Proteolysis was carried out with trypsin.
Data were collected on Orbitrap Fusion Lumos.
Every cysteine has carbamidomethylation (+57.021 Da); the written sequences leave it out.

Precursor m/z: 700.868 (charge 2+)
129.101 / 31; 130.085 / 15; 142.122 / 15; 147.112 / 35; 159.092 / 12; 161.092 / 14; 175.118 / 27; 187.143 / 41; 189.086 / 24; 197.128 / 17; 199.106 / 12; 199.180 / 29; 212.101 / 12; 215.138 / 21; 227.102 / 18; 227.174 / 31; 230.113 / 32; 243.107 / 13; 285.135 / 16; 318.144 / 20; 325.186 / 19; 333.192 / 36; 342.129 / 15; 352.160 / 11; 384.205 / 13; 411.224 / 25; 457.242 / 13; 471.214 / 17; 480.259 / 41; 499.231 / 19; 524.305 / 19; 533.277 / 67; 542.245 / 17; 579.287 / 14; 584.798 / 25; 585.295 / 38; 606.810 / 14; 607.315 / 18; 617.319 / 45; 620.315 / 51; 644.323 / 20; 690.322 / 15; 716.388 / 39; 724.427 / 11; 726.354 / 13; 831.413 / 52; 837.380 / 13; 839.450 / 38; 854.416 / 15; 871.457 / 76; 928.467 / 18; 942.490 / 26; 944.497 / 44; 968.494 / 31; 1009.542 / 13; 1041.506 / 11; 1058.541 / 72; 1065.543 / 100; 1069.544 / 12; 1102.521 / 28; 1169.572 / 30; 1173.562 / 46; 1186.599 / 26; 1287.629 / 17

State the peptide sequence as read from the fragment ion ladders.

The 2+ precursor ion, m/z 700.868, has neutral mass 1399.721 Da.

y ladder as read from the C-terminus, with water plus a proton (19.018) as the base:
y1 147.112: +128.094 = K
y2 333.192: +186.080 = W
y3 480.259: +147.067 = F
y4 617.319: +137.060 = H
y5 716.388: +99.069 = V
y6 831.413: +115.025 = D
y7 944.497: +113.084 = L/I
y8 1058.541: +114.044 = N
y9 1186.599: +128.058 = Q
MH+ exceeds the last y ion by 214.13, corresponding to tentatively L/I + T, order unknown

The b series is read from the N-terminus and starts from a proton (1.007):
b2 215.138: +214.131 = tentatively L/I + T, order unknown
b4 457.242: +242.104 = tentatively N + Q, order unknown

Sequence with mass gaps: (214.131 Da)QNLDVHFWK. I and L are not distinguished.

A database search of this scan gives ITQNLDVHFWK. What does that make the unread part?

214.131 Da is IT, whose residues add up to 214.132.
Calculated mass 1399.725 Da; observed 1399.721 Da.

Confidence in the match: almost certain
Interpreted peaks: 1058.541 y8, 831.413 y6, 617.319 y4, 944.497 y7, 480.259 y3, 187.143 a2, 716.388 y5, 585.295 y9-NH3²⁺, 333.192 y2, 147.112 y1, 129.101 y1-H2O, 1169.572 y9-NH3, 1186.599 y9, 584.798 y9-H2O²⁺, 215.138 b2, 644.323 y10²⁺, 325.186 b3-H2O, 499.231 int(DVHF), 197.128 b2-H2O, 471.214 int(HFW), 130.085 y1-NH3, 384.205 int(VHF), 457.242 b4, 159.092 Imm-W, 352.160 int(DVH), 1041.506 y8-NH3